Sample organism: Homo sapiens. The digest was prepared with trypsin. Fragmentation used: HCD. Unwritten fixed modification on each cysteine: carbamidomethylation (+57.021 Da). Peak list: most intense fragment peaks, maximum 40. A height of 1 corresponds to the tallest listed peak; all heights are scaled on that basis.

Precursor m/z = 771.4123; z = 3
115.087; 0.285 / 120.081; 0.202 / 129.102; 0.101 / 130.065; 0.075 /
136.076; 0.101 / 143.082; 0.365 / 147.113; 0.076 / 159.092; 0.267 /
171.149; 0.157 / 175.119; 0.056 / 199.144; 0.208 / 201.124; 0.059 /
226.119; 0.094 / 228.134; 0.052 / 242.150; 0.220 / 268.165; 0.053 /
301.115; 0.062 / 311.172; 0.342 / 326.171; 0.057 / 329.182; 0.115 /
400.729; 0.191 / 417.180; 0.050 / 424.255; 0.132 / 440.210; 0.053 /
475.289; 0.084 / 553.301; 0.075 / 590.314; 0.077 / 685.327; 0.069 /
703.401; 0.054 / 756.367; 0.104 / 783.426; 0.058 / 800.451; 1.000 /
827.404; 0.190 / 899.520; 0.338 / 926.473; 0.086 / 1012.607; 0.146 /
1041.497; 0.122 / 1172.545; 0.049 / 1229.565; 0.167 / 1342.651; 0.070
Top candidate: (+43.01)-VVSLNGELGDSWIVPLDNLTK 0.99
Calculated mass: 2311.2060 Da | Precursor error: +3.9 ppm | Measured neutral mass: 2311.215 Da | Order not fixed by the main ion series: L4-W12, N18-T20
Peaks accounted for:
115.087; 0.285 <a1> / 120.081; 0.202 <?> / 129.102; 0.101 <y1-18> / 130.065; 0.075 <?> /
136.076; 0.101 <?> / 143.082; 0.365 <b1> / 147.113; 0.076 <y1> / 159.092; 0.267 <Imm-W> /
171.149; 0.157 <?> / 175.119; 0.056 <?> / 199.144; 0.208 <?> / 201.124; 0.059 <internal SL> /
226.119; 0.094 <?> / 228.134; 0.052 <internal LN> / 242.150; 0.220 <b2> / 268.165; 0.053 <?> /
301.115; 0.062 <internal NGE> / 311.172; 0.342 <b3-18> / 326.171; 0.057 <internal PLD> / 329.182; 0.115 <b3> /
400.729; 0.191 <y7(2+)> / 417.180; 0.050 <?> / 424.255; 0.132 <b4-18> / 440.210; 0.053 <?> /
475.289; 0.084 <y4> / 553.301; 0.075 <internal PLDNL> / 590.314; 0.077 <y5> / 685.327; 0.069 <?> /
703.401; 0.054 <y6> / 756.367; 0.104 <?> / 783.426; 0.058 <y7-17> / 800.451; 1.000 <y7> /
827.404; 0.190 <?> / 899.520; 0.338 <y8> / 926.473; 0.086 <?> / 1012.607; 0.146 <y9> /
1041.497; 0.122 <?> / 1172.545; 0.049 <?> / 1229.565; 0.167 <?> / 1342.651; 0.070 <?>